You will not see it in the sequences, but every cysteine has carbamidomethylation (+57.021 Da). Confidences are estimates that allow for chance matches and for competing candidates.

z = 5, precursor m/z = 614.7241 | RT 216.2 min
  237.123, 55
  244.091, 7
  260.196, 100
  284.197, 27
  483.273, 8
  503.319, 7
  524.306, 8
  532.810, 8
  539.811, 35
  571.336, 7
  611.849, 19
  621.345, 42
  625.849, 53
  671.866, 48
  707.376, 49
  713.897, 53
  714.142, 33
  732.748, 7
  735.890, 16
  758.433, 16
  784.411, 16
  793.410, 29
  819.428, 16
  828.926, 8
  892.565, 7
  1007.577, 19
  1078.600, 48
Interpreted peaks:
260.20,y2
503.32,y4
892.57,y7
1007.58,y8
1078.60,y9
539.81,y9(2+)
621.35,y10(2+)
671.87,y11(2+)
735.89,y13(2+)
793.41,y14(2+)
284.20,b3
483.27,b9(2+)
532.81,b10(2+)
625.85,b11(2+)
707.38,b12(2+)
828.93,b15(2+)
784.41,y14-H2O(2+)
524.31,b10-NH3(2+)
244.09,int. ADG
Best match: LGIVKEHTSVWYADGATYADYLLKDLK
Conf.: 99%
Chemical formula: C143H217N33O42
Precursor error: -0.6 ppm
Explained intensity: 72%
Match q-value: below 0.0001
Protein: Small ribosomal subunit protein uS3 (rpsC, Q88QM9)
Location: 12-38
Order not shown by the fragments: L1-I3, V4-S9, Y21-L23, K24-D25, L26-K27

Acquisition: Material from Pseudomonas putida KT2440 was analysed. Sample conditions: strain: PaW85 (KT2440 isogenic); material: whole cells; genotype: rluA deletion; medium: M9 glucose + casamino acids; time: mid-log phase. Proteolysis was carried out with trypsin. The measurements were made on LTQ Orbitrap XL.